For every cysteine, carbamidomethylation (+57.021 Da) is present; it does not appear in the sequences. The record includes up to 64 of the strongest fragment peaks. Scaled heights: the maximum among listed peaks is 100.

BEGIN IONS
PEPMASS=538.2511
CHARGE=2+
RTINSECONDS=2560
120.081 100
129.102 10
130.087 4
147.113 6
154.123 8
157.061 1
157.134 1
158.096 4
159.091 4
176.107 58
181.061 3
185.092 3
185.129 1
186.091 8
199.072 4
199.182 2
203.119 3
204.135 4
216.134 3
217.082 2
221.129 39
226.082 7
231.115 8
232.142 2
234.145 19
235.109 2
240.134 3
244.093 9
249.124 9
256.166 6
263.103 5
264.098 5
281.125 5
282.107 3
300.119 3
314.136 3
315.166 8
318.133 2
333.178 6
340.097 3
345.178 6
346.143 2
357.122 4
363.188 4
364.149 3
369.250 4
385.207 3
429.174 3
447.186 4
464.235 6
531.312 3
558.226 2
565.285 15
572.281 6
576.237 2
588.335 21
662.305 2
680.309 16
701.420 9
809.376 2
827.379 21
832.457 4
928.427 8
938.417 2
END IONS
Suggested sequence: FTFDTTESK
P(correct): 99%
Calculated monoisotopic mass: 1074.4870 Da | Mass error: +0.6 ppm | Share of listed intensity explained: 56% | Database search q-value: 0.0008 | Neutral mass: 1074.488 Da | Order taken from the database: none
Identified fragments:
147.113: y1
234.145: y2
363.188: y3
464.235: y4
565.285: y5
680.309: y6
827.379: y7
928.427: y8
249.124: b2
129.102: y1-H2O
130.087: y1-NH3
216.134: y2-H2O
345.178: y3-H2O
662.305: y6-H2O
809.376: y7-H2O
231.115: b2-H2O
221.129: a2
199.072: int. DT-H2O
217.082: int. DT
235.109: int. FD-CO
263.103: int. FD
346.143: int. TFD-H2O
364.149: int. TFD
120.081: imm F

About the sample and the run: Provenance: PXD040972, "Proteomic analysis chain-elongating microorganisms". Conditions of this sample: organism: Clostridium kluyveri-dominated enrichment culture; material: cell pellet; medium: mineral medium. Peptides were generated by digestion with trypsin. Mass spectrometer Q Exactive, fragmentation HCD.